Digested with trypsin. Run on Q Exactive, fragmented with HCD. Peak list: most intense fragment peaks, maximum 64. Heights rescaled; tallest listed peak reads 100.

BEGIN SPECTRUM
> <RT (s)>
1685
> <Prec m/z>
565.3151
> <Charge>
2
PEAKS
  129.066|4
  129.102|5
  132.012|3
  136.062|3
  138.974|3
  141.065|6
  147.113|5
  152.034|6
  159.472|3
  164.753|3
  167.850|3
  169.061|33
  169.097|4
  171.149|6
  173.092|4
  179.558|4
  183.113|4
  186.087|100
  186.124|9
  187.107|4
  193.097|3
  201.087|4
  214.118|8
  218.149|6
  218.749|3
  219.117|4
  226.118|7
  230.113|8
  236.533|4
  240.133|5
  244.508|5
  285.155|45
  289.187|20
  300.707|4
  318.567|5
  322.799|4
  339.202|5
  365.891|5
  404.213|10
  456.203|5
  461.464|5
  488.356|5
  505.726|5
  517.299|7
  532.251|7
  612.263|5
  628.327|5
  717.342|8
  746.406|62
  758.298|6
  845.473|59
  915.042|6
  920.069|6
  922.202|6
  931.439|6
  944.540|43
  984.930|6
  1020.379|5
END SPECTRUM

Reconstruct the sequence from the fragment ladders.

Precursor at m/z 565.3151 and 2+, hence neutral mass 1128.616 Da.

The y series is read from the C-terminus and starts from water plus a proton (19.018):
y1 147.113: +128.095 = K
y2 218.149: +71.036 = A
y3 289.187: +71.038 = A
y4 404.213: +115.026 = D
y5 517.299: +113.086 = L/I
y7 746.406: +229.107 = possibly Q + T (order not shown)
y8 845.473: +99.067 = V
y9 944.540: +99.067 = V
End of the y ladder to MH+: 185.08 = possibly A + N, or G + Q (order not shown)

b ions in order from the N-terminus, measured from a proton (1.007):
b2 186.087: +185.080 = possibly A + N, or G + Q (order not shown)
b3 285.155: +99.068 = V

So far the sequence reads [gap 185.080]VV[gap 229.107]LDAAK, with masses in place of the unread parts. L is written for L/I.

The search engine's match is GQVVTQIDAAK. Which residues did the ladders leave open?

185.080: GQ, 185.080 by calculation
229.107: TQ, 229.106 by calculation
Its calculated mass is 1128.614 Da, and the precursor gives 1128.616.

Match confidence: 0.99
Identified fragments: y1 (147.113), y2 (218.149), y3 (289.187), y4 (404.213), y5 (517.299), y7 (746.406), y8 (845.473), y9 (944.540), b2 (186.087), b3 (285.155), y1-H2O (129.102), y6-NH3 (628.327), b2-NH3 (169.061), internal TQ (230.113)